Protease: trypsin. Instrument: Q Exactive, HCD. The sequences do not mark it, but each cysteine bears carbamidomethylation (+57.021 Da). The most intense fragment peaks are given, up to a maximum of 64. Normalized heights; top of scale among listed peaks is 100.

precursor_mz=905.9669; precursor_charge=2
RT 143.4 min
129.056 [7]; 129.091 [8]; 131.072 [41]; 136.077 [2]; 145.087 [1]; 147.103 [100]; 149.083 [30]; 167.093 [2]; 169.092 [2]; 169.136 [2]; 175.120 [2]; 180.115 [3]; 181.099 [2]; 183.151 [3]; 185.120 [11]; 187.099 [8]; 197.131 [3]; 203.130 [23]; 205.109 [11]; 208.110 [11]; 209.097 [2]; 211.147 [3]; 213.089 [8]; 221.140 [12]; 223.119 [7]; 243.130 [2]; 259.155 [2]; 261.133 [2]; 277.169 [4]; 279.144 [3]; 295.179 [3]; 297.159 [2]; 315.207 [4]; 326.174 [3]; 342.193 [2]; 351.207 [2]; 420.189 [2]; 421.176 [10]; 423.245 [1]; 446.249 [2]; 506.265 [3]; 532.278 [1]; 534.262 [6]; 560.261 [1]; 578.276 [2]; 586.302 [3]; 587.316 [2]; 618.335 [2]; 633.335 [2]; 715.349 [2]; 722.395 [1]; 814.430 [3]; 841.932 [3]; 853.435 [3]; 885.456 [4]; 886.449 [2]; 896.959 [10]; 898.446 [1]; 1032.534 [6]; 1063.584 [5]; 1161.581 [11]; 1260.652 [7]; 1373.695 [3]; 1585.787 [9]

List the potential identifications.
QPPDLVEFAVEYFTR (99%)

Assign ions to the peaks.
ion	m/z
y1	175.12
y3	423.25
y4	586.30
y5	715.35
y6	814.43
y7	885.46
y8	1032.53
y9	1161.58
y10	1260.65
y13	1585.79
y14 2+	841.93
b2-H2O	208.11
b2-NH3	209.10
b4-H2O	420.19
b4-NH3	421.18
b5-NH3	534.26
b6-NH3	633.34
a3	295.18
parent-H2O 2+	896.96
internal-PDL	326.17
imm Y	136.08

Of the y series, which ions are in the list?
y1, y3, y4, y5, y6, y7, y8, y9, y10, y13 and y14.

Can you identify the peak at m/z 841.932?
m/z 841.932 = y14 2+; the last 14 residues (PPDLVEFAVEYFTR), charge 2+.

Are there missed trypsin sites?
There are none.

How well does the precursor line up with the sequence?
We calculate m/z 905.9542, so the error is +14.1 ppm.